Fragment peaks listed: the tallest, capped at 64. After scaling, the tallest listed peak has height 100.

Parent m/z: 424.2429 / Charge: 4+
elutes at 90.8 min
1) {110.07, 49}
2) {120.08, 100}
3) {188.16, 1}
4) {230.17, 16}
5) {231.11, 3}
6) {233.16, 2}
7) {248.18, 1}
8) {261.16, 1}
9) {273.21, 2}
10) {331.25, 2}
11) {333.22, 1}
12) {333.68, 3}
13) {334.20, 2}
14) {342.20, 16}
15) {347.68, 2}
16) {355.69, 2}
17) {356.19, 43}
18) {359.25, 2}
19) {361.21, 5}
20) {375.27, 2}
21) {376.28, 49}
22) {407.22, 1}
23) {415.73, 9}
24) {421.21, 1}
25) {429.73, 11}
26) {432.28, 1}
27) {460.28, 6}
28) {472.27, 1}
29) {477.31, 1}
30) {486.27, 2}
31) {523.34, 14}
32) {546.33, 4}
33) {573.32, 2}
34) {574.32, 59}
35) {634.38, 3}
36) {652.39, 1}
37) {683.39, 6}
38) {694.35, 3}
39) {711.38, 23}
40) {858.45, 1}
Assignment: [+229.1629]-MVNHFIAEFK[+229.1629]
Estimated confidence: very high
Formula: C74[13C]8H126N16[15N]2O18S; Monoisotopic mass: 1692.9427 Da; Error: -0.1 ppm; Bonds covered: 9 of 9; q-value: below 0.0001; Protein match: Heat shock cognate 71 kDa protein (HSPA8, P11142); Location: 237-246; Taxon: Homo sapiens; Residues whose order the peaks leave open: none
Annotated peaks:
1) {110.07, 49} (imm. H)
2) {120.08, 100} (imm. F)
3) {188.16, 1} (n/a)
4) {230.17, 16} (intact tag)
5) {231.11, 3} (n/a)
6) {233.16, 2} (internal-FI-CO)
7) {248.18, 1} (n/a)
8) {261.16, 1} (internal-FI)
9) {273.21, 2} (n/a)
10) {331.25, 2} (n/a)
11) {333.22, 1} (a1)
12) {333.68, 3} (n/a)
13) {334.20, 2} (n/a)
14) {342.20, 16} (n/a)
15) {347.68, 2} (b4-NH3^2)
16) {355.69, 2} (n/a)
17) {356.19, 43} (b4^2)
18) {359.25, 2} (y1-NH3)
19) {361.21, 5} (b1)
20) {375.27, 2} (n/a)
21) {376.28, 49} (y1)
22) {407.22, 1} (n/a)
23) {415.73, 9} (n/a)
24) {421.21, 1} (b5-NH3^2)
25) {429.73, 11} (b5^2)
26) {432.28, 1} (a2)
27) {460.28, 6} (b2)
28) {472.27, 1} (n/a)
29) {477.31, 1} (n/a)
30) {486.27, 2} (b6^2)
31) {523.34, 14} (y2)
32) {546.33, 4} (a3)
33) {573.32, 2} (n/a)
34) {574.32, 59} (b3)
35) {634.38, 3} (y3-H2O)
36) {652.39, 1} (y3)
37) {683.39, 6} (a4)
38) {694.35, 3} (b4-NH3)
39) {711.38, 23} (b4)
40) {858.45, 1} (b5)

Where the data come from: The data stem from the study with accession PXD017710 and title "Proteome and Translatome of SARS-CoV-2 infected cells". The sample was prepared from Homo sapiens. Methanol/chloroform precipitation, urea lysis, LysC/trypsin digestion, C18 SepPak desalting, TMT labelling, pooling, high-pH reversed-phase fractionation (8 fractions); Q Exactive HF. Recorded for this sample: run type: fraction series; material: cells; fraction: 7. The proteins were cleaved with trypsin. The fragmentation method was HCD, and the measurements were made on Q Exactive HF.